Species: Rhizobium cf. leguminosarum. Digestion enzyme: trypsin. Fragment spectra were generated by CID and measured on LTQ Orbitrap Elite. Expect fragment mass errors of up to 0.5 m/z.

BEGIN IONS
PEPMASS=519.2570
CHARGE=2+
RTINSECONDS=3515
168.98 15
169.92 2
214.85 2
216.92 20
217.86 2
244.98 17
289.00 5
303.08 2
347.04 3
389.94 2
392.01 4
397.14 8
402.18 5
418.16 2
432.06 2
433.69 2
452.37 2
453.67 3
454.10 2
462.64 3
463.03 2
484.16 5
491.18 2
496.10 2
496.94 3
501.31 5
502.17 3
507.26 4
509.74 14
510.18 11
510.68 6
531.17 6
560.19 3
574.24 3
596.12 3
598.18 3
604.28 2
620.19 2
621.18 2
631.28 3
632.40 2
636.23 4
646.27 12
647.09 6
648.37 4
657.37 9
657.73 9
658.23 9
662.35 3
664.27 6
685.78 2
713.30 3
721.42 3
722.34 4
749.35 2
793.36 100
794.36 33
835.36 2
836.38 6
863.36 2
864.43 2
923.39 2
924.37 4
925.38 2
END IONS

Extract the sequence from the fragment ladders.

The neutral mass of the precursor (m/z 519.2570, 2+) is 1036.499 Da.

y series, read from the C-terminus, starting from water plus a proton (19.018):
y2 289.00: +269.98 = possibly N + R
y3 402.18: +113.18 = L/I
y4 531.17: +128.99 = E
y5 646.27: +115.10 = D
y6 793.36: +147.09 = F
y7 924.37: +131.01 = M
Remainder from the last y ion to MH+: 113.14 = L/I

In the b series, reading runs from the N-terminus and begins at a proton (1.007):
b2 244.98: +243.97 = possibly D + E, or F + P, or L/I + M, or M(+15.99) + P
b4 507.26: +262.28 = possibly D + F, or D + M(+15.99), or M + M, or V + Y
b5 636.23: +128.97 = E
b6 749.35: +113.12 = L/I
b7 863.36: +114.01 = N
Last b ion to MH+ minus water: 156.14 = R

Assigned peptide LMFDELNR, theoretical mass 1036.501 Da. Caveat: nothing in these steps tells L from I.

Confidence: 99%
Peak assignments:
244.98: b2
289.00: y2
397.14: y6^2
402.18: y3
462.64: y7^2
507.26: b4
510.18: p-18^2
531.17: y4
636.23: b5
646.27: y5
647.09: y5 13C
749.35: b6
793.36: y6
794.36: y6 13C
863.36: b7
924.37: y7
925.38: y7 13C